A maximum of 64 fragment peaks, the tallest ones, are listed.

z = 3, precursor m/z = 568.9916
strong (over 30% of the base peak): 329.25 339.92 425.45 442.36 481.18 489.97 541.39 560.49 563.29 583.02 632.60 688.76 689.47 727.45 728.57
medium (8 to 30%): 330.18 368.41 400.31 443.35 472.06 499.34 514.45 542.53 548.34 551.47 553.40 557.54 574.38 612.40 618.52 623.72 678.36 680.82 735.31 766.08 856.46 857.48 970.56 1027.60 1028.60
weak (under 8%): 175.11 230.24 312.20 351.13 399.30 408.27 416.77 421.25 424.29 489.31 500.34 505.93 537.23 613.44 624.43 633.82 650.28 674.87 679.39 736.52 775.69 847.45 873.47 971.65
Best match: [TMT6plex]-VAVLDENGHVIPGR
Conf.: 0.99
Modified residues: a TMT 6/10/11-plex tag on the N-terminus
Elemental formula: C72[13C]4H126N21[15N]O22
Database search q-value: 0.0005
From protein: 40S ribosomal protein S21 (PAPYR_6997, A0ABQ8UJA5)
Position in protein: 33-46
Protein's organism: Paratrimastix pyriformis
Measured neutral mass: 1703.953 Da
Specificity: one end was not made by the enzyme
Order taken from the database: V1-A2, I11-G13
Fragment assignments: 175.11 (y1), 312.20 (y3-NH3), 329.25 (y3 or b1), 339.92 (y6^2+), 368.41 (y7^2+), 400.31 (b2), 424.29 (y4-H2O), 425.45 (y8^2+), 442.36 (y4), 443.35 (y4 isotope), 489.97 (y9^2+), 499.34 (b3), 500.34 (b3 isotope), 514.45 (b8^2+), 541.39 (y5), 542.53 (y5 isotope), 563.29 (precursor-H2O^3+), 583.02 (b9^2+), 612.40 (b4), 613.44 (b4 isotope), 632.60 (b10^2+), 678.36 (y6), 679.39 (y6 isotope), 688.76 (y13^2+ or b11^2+), 727.45 (b5), 728.57 (b5 isotope), 735.31 (y7), 766.08 (b13^2+), 856.46 (b6), 857.48 (b6 isotope), 970.56 (b7), 971.65 (b7 isotope), 1027.60 (b8), 1028.60 (b8 isotope)

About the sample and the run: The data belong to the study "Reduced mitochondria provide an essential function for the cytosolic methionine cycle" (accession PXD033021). The sample was prepared from Paratrimastix pyriformis. Conditions of this sample: material: cells; tmt channels: differential centrifugation subcellular fractions (LOPIT). The proteins had been digested by trypsin. Precursors were fragmented using CID; instrument: Orbitrap Fusion. Fragment tolerance: 0.5 m/z.